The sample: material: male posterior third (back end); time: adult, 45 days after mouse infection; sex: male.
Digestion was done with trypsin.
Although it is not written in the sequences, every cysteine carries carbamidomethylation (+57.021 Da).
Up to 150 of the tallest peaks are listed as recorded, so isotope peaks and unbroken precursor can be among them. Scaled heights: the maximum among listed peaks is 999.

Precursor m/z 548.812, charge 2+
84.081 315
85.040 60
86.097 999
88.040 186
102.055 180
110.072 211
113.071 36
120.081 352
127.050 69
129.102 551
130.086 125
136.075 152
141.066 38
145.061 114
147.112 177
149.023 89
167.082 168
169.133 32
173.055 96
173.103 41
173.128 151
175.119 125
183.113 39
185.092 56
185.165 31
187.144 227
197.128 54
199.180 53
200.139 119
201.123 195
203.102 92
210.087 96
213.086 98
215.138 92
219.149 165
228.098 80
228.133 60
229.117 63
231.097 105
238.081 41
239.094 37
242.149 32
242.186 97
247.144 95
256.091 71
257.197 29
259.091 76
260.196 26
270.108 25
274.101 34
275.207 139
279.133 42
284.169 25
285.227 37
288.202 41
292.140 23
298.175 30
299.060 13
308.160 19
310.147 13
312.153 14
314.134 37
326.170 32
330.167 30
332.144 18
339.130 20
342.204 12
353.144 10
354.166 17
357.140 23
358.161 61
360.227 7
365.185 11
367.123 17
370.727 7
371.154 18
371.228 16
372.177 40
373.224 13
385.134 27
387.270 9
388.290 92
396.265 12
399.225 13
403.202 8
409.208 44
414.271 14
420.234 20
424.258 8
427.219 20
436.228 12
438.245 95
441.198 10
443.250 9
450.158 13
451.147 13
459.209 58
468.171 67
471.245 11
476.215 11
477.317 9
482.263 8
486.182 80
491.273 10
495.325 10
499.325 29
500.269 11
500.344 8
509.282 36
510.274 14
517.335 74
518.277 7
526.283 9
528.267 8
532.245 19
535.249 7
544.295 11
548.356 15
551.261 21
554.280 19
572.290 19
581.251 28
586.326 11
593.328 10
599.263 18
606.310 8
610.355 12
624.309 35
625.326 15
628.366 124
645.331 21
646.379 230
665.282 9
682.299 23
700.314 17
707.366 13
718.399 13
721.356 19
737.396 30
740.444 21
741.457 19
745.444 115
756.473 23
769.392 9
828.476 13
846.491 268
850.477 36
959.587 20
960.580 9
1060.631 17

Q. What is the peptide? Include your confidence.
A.
1) FVLIDAPGHK (0.99)

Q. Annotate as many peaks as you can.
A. y1 147.112 | y2 284.169 | y4 438.245 | y5 509.282 | y6 624.309 | y7 737.396 | y8 850.477 | b2 247.144 | b3 360.227 | y1-H2O 129.102 | y1-NH3 130.086 | y4-H2O 420.234 | a2 219.149 | internal PGH 292.140 | internal LID 342.204 | imm K-NH3 84.081 | imm L/I 86.097 | imm D 88.040 | imm H 110.072 | imm F 120.081

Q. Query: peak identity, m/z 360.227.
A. Ion b3 is the peak at m/z 360.227: the first 3 residues (FVL), charge 1+.